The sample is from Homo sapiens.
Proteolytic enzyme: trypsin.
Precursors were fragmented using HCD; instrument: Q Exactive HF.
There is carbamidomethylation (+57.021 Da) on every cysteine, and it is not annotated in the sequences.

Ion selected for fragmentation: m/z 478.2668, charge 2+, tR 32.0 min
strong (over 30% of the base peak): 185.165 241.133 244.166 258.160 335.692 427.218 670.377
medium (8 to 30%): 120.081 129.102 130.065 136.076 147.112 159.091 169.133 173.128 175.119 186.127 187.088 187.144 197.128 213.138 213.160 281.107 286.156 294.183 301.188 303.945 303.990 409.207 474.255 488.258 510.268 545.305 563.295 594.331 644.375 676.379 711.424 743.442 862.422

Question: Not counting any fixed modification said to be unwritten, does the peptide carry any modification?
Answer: None to report.

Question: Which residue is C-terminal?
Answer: Lysine (K).

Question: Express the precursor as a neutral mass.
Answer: The expression (m/z − 1.00728) × 2 evaluates to 954.519 Da.

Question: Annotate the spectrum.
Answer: 129.102 y1-H2O; 147.112 y1; 159.091 immonium W; 244.166 y2; 258.160 a2; 286.156 b2; 335.692 y6(2+); 427.218 internal PVTE; 474.255 y4; 670.377 y6

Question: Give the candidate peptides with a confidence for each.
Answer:
* WVPVTEPK, 0.98

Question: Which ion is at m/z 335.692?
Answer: Ion: y6(2+). m/z: 335.692. Corresponds to the last 6 residues (PVTEPK), charge 2+.

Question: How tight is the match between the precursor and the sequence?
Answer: The calculated m/z equals 478.2660; accordingly, the error equals +1.7 ppm.

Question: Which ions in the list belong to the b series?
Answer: b2.